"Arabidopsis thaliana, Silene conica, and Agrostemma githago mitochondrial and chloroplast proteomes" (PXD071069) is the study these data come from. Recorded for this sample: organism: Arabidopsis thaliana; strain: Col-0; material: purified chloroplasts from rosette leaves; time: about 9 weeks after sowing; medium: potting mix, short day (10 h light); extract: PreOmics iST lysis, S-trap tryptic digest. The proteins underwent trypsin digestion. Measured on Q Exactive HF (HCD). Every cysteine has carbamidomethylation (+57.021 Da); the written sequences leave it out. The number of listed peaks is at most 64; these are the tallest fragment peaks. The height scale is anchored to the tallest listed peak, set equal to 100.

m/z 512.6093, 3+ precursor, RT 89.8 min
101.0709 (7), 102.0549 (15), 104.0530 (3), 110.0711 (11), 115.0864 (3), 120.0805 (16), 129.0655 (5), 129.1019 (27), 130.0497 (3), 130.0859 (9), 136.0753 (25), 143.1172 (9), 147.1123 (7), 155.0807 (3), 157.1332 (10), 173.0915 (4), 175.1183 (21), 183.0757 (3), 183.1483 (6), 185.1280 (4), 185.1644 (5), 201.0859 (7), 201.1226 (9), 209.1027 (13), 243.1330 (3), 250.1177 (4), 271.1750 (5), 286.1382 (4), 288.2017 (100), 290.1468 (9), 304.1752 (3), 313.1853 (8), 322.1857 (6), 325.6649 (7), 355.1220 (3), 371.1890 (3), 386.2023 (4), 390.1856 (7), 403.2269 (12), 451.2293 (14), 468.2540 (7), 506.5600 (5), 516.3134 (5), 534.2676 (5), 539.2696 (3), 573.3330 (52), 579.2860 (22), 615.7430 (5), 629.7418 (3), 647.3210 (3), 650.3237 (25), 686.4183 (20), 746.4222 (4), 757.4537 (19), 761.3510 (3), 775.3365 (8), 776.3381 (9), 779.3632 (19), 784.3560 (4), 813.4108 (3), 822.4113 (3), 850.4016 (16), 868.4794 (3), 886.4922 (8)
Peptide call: HALEQAEALGIDIR
Posterior probability: 99%
Not ruled out: none
Precursor error: -2.8 ppm
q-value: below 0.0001
Neutral mass: 1534.806 Da
Order taken from the database: H1-A2
Peaks accounted for:
101.0709: imm. Q
102.0549: imm. E
110.0711: imm. H
157.1332: AL-CO internal
173.0915: AE-CO internal
175.1183: y1
183.0757: AE-H2O internal
185.1280: AL internal
201.0859: AE internal
209.1027: b2
243.1330: LE internal
271.1750: y2-NH3
286.1382: GID internal
288.2017: y2
290.1468: b5++
304.1752: b3-H2O
322.1857: b3
325.6649: b6++
371.1890: LEQ internal
386.2023: y3-NH3
390.1856: b7++
403.2269: y3
451.2293: b4
516.3134: y4
573.3330: y5
579.2860: b5
650.3237: b6
686.4183: y6
757.4537: y7
761.3510: b7-H2O
779.3632: b7
822.4113: a8
850.4016: b8
868.4794: y8-H2O
886.4922: y8